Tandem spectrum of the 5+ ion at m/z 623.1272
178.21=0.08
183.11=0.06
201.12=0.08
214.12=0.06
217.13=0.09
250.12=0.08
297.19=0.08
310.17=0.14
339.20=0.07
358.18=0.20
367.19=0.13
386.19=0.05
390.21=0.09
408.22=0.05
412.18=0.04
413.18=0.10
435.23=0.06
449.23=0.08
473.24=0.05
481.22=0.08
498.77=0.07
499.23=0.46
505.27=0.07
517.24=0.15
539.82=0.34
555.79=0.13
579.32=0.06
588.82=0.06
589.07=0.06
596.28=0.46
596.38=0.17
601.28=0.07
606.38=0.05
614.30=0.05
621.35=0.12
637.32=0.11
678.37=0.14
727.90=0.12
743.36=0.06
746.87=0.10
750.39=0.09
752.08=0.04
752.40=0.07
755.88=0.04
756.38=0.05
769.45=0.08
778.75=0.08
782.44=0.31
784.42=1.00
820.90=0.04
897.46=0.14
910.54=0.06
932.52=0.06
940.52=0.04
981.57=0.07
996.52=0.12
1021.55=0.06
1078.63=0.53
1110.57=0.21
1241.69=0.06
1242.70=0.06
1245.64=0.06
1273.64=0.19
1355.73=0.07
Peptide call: EVKC(cam)PFPLRPDNGFVNYPAKPVLYYK
How sure: firm, 99%
Modifications: carbamidomethylation on C4; Monoisotopic mass: 3110.6052 Da; Matched intensity: 67%; Backbone bonds with an ion: 14 of 25; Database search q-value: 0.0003; Organism: Macaca mulatta; Stretches of unproven order: E1-C4, L8-G13, P21-L23, Y25-K26
Ion assignments:
310.17  y2
473.24  y3
782.44  y6
910.54  y7
981.57  y8
1078.63  y9
539.82  y9²⁺
1241.69  y10
621.35  y10²⁺
1355.73  y11
678.37  y11²⁺
727.90  y12²⁺
752.08  y19³⁺
784.42  y20³⁺
517.24  b4
614.30  b5
755.88  b13²⁺
339.20  b3-H2O
499.23  b4-H2O
250.12  b4-H2O²⁺
596.28  b5-H2O
743.36  b6-H2O
1110.57  b9-NH3
555.79  b9-NH3²⁺
746.87  b13-H2O²⁺
820.90  b14-NH3²⁺
201.12  a2
214.12  int. VN
297.19  int. PAK
386.19  int. KC(cam)P
579.32  int. PLRPD
752.40  y19³⁺ isotope
756.38  b13²⁺ isotope
1242.70  y10 isotope

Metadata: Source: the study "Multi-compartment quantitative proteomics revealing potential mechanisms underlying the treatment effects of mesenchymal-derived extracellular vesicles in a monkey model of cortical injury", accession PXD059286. Source organism: Macaca mulatta. Recorded for this sample: material: depleted plasma; health: cortical injury of primary motor cortex; time: 14 days after injury (before second infusion). Proteolysis was carried out with trypsin. Which instrument and fragmentation? Orbitrap Fusion Lumos and HCD.